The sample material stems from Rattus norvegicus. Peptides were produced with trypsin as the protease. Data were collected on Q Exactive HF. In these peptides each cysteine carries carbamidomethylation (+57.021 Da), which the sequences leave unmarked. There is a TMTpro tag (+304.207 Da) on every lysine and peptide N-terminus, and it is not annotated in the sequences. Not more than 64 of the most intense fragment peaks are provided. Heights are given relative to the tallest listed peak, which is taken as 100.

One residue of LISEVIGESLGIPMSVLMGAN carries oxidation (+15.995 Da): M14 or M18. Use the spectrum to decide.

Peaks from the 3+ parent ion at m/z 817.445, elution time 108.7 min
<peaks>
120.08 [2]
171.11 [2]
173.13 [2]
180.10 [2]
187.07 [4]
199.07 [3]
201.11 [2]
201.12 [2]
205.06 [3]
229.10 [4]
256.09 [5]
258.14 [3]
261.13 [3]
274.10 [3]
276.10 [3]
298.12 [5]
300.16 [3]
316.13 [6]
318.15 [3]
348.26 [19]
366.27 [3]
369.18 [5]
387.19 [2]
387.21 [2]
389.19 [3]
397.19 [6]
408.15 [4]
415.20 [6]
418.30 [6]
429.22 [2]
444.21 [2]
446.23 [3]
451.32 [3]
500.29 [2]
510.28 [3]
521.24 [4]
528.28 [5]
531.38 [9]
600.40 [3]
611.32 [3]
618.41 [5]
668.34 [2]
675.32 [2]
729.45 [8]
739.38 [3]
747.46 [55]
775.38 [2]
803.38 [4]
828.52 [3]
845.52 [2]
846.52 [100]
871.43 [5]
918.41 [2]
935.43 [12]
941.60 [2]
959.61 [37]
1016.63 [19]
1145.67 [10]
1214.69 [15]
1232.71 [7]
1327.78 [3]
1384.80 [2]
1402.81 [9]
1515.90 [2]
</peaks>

Placement on M18 fits y4 at 408.15 and y5 at 521.24; placement on M14 does not. The site is M18, that is, LISEVIGESLGIPMSVLM[Oxidation]GAN.

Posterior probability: 0.99
Assigned peaks:
- internal-IG, 171.11
- internal-IS-CO, 173.13
- y2-NH3, 187.07
- internal-PM-CO, 201.11
- internal-IS, 201.12
- internal-M[Oxidation]G, 205.06
- internal-PM, 229.10
- internal-GES-H2O, 256.09
- internal-SLG, 258.14
- internal-LM[Oxidation], 261.13
- internal-GES, 274.10
- internal-M[Oxidation]GA, 276.10
- internal-PMS-H2O, 298.12
- internal-IGE, 300.16
- internal-PMS, 316.13
- internal-MSV, 318.15
- internal-IGES, 387.19
- internal-LM[Oxidation]GA, 389.19
- y4, 408.15
- internal-PMSV, 415.20
- b1, 418.30
- internal-IPMS, 429.22
- y5, 521.24
- internal-PMSVL, 528.28
- b2, 531.38
- b3-H2O, 600.40
- b3, 618.41
- internal-PMSVLM[Oxidation], 675.32
- b4-H2O, 729.45
- b4, 747.46
- b5-H2O, 828.52
- b5, 846.52
- y9-CH4SO, 871.43
- y9-NH3, 918.41
- y9, 935.43
- b6-H2O, 941.60
- b6, 959.61
- b7, 1016.63
- b8, 1145.67
- b9-H2O, 1214.69
- b9, 1232.71
- b10-H2O, 1327.78
- b11-H2O, 1384.80
- b11, 1402.81
- b12, 1515.90